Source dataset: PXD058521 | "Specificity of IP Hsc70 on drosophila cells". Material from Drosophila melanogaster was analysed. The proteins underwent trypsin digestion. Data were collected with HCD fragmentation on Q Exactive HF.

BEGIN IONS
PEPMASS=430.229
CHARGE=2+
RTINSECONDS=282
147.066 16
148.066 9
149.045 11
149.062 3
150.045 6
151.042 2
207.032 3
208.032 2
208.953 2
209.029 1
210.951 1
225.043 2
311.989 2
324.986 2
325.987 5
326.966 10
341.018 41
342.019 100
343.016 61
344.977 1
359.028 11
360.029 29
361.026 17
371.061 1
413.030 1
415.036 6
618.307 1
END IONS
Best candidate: IQNELDK
Match confidence: tentative, 60%
Next best: something else (tentative, 40%)
Precursor neutral mass: 858.443 Da
Ions assigned: 618.307 is y5